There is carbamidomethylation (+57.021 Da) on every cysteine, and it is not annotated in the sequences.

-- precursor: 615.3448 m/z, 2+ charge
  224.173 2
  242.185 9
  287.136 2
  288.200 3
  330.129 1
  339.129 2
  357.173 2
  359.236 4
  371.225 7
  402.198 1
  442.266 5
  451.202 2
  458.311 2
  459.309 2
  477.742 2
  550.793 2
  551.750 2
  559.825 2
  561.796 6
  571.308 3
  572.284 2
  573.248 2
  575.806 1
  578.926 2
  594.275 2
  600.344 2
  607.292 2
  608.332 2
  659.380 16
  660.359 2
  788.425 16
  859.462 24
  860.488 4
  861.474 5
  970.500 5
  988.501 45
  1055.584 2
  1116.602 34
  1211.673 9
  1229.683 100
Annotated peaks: 224.173 [b2-H2O]; 242.185 [b2]; 288.200 [y2]; 330.129 [int EAE]; 359.236 [y3]; 371.225 [b3]; 442.266 [b4]; 458.311 [y4]; 571.308 [b5]; 659.380 [y6]; 788.425 [y7]; 859.462 [y8]; 970.500 [y9-H2O]; 988.501 [y9]; 1055.584 [b10]; 1116.602 [y10]; 1229.683 [precursor]
Assignment: LKEAESNVAIR, 0.99
Elemental formula: C52H92N16O18 | Calculated mass: 1228.6776 Da | Precursor mass error: -2.0 ppm | Matched intensity: 83% | Cleavages seen: 9 of 10 | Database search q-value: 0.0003 | Protein match: Large ribosomal subunit assembly factor BipA (bipA, A0A0H3C6J8) | Organism: Caulobacter vibrioides | Measured neutral mass: 1228.675 Da

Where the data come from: Organism(s): Caulobacter vibrioides NA1000. The sample: strain: NA1000; material: whole cells. The peptides come from proteins digested with trypsin. The mass spectrometer used for acquisition was timsTOF Pro.